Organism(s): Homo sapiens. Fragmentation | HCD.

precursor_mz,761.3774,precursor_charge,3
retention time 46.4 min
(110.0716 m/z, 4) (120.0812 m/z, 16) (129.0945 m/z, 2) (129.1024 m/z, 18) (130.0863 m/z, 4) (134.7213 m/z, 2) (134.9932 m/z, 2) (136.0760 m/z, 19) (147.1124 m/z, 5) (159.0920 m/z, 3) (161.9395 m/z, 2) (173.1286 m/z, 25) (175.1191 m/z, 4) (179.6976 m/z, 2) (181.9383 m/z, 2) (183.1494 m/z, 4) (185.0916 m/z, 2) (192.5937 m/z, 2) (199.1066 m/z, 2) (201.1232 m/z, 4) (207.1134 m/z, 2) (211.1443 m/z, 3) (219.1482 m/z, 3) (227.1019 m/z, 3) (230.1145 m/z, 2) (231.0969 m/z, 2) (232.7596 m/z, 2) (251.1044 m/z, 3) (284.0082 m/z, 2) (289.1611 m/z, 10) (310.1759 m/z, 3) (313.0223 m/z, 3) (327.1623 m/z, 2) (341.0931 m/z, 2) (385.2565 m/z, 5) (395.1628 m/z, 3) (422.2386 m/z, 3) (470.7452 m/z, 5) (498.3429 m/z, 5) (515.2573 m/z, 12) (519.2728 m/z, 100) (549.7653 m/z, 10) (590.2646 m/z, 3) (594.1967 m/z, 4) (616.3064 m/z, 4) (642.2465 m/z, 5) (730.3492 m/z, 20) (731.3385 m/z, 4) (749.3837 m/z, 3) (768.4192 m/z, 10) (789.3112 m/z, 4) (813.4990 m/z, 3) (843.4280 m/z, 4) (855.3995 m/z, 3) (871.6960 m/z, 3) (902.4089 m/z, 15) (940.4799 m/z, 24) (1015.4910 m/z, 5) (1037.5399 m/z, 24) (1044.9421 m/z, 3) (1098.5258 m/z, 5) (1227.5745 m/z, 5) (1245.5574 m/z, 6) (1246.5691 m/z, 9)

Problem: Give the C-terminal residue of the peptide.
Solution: Arginine (R)

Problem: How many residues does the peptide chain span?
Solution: Peptide length = 19 residues.

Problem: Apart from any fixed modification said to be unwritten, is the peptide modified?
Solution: No reportable modification.

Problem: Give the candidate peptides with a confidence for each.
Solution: PEDHYFLLTEPPLNTPENR 0.99

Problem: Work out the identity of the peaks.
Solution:
* 110.0716 = imm H
* 120.0812 = imm F
* 136.0760 = imm Y
* 175.1191 = y(1)
* 183.1494 = internal PL-CO
* 199.1066 = a(2)
* 211.1443 = internal PL
* 227.1019 = b(2)
* 231.0969 = b(4)-H2O²⁺
* 289.1611 = y(2)
* 395.1628 = b(6)²⁺
* 422.2386 = internal PPLN
* 470.7452 = y(8)²⁺
* 515.2573 = y(4)
* 519.2728 = y(9)²⁺
* 549.7653 = b(9)-H2O²⁺
* 616.3064 = y(5)
* 642.2465 = b(5)
* 730.3492 = y(6)
* 789.3112 = b(6)
* 843.4280 = y(7)
* 902.4089 = b(7)
* 940.4799 = y(8)
* 1015.4910 = b(8)
* 1037.5399 = y(9)
* 1098.5258 = b(9)-H2O
* 1227.5745 = b(10)-H2O
* 1245.5574 = b(10)

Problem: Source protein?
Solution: Actin-related protein 3 (ACTR3, P61158), residues 105 to 123.

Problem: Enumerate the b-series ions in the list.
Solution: b2, b5, b6, b7, b8 and b10.

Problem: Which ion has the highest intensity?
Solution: m/z 519.2728 is assigned as y(9)²⁺, that is, the last 9 residues (PPLNTPENR), charge 2+.